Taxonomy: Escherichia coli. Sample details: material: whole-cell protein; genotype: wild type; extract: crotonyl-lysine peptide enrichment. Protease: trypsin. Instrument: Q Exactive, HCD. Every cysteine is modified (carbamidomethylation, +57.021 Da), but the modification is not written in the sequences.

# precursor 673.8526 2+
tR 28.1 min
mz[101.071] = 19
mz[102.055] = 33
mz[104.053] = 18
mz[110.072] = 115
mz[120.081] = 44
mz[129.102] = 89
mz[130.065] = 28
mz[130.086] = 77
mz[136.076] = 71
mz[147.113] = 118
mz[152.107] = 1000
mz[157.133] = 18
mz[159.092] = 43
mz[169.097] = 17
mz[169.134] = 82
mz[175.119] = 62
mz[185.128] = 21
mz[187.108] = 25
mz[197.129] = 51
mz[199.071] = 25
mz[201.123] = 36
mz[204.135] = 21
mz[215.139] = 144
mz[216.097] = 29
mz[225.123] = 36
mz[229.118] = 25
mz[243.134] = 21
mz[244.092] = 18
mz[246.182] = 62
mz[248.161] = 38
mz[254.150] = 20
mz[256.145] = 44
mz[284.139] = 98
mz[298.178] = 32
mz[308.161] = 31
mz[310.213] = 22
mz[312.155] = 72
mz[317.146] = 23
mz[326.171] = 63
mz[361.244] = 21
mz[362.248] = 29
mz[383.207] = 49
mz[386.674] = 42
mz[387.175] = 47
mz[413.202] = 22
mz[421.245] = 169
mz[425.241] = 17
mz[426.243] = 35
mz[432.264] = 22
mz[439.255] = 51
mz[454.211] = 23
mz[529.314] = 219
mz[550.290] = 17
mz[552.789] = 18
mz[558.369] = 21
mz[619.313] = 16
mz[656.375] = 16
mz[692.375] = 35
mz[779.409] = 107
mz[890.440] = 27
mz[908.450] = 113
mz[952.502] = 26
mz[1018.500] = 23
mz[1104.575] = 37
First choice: ELK[+68.0262]ESYPWVK - near certain, 99%
Modifications: crotonylation on K3; Theoretical neutral mass: 1345.6918 Da; Explained intensity: 40%; Backbone bonds with an ion: 8 of 9; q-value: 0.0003; From protein: Putative glycosyltransferase WbbK (wbbK, P37751); Position in protein: 46-55; Protein's organism: Escherichia coli; Order taken from the database: E1-L2
Peak annotations:
| m/z | ion |
|---|---|
| 147.113 | y1 |
| 246.182 | y2 |
| 432.264 | y3 |
| 529.314 | y4 |
| 692.375 | y5 |
| 779.409 | y6 |
| 908.450 | y7 |
| 1104.575 | y8 |
| 552.789 | y8++ |
| 243.134 | b2 |
| 439.255 | b3 |
| 129.102 | y1-H2O |
| 130.086 | y1-NH3 |
| 890.440 | y7-H2O |
| 225.123 | b2-H2O |
| 421.245 | b3-H2O |
| 550.290 | b4-H2O |
| 102.055 | a1 |
| 215.139 | a2 |
| 383.207 | int PWV |
| 413.202 | int K[+68.0262]ES |
| 136.076 | imm. Y |
| 159.092 | imm. W |